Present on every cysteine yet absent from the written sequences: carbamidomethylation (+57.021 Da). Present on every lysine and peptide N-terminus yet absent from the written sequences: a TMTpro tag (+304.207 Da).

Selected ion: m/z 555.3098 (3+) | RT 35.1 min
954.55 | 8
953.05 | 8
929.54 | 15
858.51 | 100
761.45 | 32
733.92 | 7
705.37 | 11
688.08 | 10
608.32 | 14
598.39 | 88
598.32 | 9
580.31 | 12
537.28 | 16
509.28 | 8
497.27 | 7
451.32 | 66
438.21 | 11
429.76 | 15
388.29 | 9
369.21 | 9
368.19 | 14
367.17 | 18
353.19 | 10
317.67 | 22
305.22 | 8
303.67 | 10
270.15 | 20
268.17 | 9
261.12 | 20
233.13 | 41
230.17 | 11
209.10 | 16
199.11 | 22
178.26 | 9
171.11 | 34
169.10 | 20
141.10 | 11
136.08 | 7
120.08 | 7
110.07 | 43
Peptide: DVDTAFLM[Oxidation]K (prob. 0.65)
Measured neutral mass: 1662.908 Da
Peak assignments:
| m/z | ion |
|---|---|
| 120.08 | F immonium |
| 305.22 | tag ion |
| 429.76 | y4++ |
| 451.32 | y1+ |
| 858.51 | y4+ |
| 929.54 | y5+ |

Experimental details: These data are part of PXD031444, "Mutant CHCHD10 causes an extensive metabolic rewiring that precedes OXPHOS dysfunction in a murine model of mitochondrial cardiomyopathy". The sample comes from Mus musculus. Experimental condition: material: heart. Enzyme used for proteolysis: trypsin. Run on Orbitrap Fusion Lumos, fragmented with HCD.